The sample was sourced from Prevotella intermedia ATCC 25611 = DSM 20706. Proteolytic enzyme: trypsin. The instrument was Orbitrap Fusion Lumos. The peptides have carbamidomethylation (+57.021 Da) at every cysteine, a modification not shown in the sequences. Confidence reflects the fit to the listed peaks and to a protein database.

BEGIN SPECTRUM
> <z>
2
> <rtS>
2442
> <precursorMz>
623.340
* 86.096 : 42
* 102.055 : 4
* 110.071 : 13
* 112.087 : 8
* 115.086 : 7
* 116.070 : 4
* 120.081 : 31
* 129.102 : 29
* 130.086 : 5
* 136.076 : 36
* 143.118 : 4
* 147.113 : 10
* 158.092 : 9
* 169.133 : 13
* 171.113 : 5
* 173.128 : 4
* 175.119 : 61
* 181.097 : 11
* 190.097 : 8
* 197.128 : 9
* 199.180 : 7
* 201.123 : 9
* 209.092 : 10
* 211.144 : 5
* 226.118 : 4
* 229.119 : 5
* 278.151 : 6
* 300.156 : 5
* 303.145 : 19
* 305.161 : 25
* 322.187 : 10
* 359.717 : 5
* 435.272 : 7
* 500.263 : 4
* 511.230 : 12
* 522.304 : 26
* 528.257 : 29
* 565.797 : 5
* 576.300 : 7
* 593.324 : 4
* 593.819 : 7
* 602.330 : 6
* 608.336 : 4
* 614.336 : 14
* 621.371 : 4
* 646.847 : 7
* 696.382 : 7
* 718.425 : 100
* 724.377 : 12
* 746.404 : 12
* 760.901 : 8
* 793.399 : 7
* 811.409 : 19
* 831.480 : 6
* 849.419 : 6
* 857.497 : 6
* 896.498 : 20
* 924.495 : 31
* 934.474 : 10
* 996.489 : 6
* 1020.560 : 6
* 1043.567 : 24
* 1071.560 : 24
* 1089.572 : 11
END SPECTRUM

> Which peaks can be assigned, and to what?
175.119 [y1 +R], 322.187 [y2 +F], 435.272 [y3 +L], 522.304 [y4 +S], 724.377 [b5], 811.409 [b6 +S], 924.495 [b7 +L], 1071.560 [b8 +F], 158.092 [y1-NH3], 305.161 [y2-NH3], 793.399 [b6-H2O], 696.382 [a5], 896.498 [a7], 1043.567 [a8], 614.336 [p-H2O^2], 173.128 [int. SL-CO], 201.123 [int. SL], 86.096 [imm L/I], 102.055 [imm E], 112.087 [imm R-NH3], 120.081 [imm F], 136.076 [imm Y]

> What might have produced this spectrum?
YEFRKSLFR (95%)

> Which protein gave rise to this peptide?
ASCH domain-containing protein (CLI71_00225, A0A2A6EHK3), residues 22 to 30.

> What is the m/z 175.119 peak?
At m/z 175.119 the ion is y1, which denotes the last residue (R), charge 1+.